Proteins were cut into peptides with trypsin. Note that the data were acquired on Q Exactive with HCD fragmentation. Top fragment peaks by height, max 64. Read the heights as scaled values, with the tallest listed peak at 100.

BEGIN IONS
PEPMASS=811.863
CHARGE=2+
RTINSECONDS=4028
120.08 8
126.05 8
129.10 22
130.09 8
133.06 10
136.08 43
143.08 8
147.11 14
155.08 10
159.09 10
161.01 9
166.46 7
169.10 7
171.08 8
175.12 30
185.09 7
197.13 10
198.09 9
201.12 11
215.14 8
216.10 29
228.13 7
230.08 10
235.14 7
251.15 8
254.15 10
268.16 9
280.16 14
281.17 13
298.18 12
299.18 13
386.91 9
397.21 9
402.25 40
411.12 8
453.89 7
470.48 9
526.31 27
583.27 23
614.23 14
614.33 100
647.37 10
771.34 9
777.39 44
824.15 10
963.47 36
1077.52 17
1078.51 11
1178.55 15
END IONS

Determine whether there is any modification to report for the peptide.
No modification to report.

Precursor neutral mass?
Taking the proton mass 1.00728 off the m/z and then multiplying by 2 gives 1621.711 Da.

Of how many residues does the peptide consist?
Its length is 13 residues.

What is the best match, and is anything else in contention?
NTNDTNWYPDNIR - almost certain, 99%

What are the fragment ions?
136.08 Imm-Y, 159.09 Imm-W, 175.12 y_1, 198.09 b_2-H2O, 216.10 b_2, 228.13 internal NI, 230.08 internal ND, 402.25 y_3, 614.33 y_5, 777.39 y_6, 963.47 y_7, 1077.52 y_8, 1178.55 y_9

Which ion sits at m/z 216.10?
It is b_2 at m/z 216.10: the first 2 residues (NT), charge 1+.

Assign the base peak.
mz=614.33; ion=y_5; description=the last 5 residues (PDNIR), charge 1+

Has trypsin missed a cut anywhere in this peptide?
Missed sites: 0.

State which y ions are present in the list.
y1, y3, y5, y6, y7, y8 and y9.